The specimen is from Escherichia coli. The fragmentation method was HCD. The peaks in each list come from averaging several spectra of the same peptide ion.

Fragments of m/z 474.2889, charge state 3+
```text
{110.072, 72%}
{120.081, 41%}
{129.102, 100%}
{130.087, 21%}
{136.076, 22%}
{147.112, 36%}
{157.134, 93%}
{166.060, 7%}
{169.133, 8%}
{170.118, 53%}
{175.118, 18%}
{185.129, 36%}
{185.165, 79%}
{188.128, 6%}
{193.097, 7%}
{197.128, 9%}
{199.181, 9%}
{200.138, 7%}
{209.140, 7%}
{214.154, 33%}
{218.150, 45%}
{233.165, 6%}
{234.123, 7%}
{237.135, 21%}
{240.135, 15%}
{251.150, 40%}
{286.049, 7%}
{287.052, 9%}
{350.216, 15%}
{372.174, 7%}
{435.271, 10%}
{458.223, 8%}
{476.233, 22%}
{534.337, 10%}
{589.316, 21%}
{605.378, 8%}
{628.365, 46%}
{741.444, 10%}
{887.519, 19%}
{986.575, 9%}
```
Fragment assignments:
* 110.072 = Imm-H
* 129.102 = y1-H2O+
* 130.087 = y1-NH3+
* 147.112 = y1+
* 157.134 = a2+
* 185.129 = b2+
* 200.138 = y2-H2O+
* 209.140 = internal HV-CO
* 218.150 = y2+
* 237.135 = internal HV
* 251.150 = internal LH
* 350.216 = internal LHV
* 372.174 = internal IEE
* 435.271 = b4+
* 458.223 = y4-H2O+
* 476.233 = y4+
* 534.337 = b5+
* 589.316 = y5+
* 605.378 = b6+
* 887.519 = y8+
* 986.575 = y9+
Best hit: ALLHVAKVIEEAK
Reliability: secure
Share of listed intensity explained: 61%
Bonds covered: 8 of 12
Protein: Dihydrolipoyl dehydrogenase (lpdA, P0A9P0)
Stretches of unproven order: A1-L2, L3-H4, K7-V8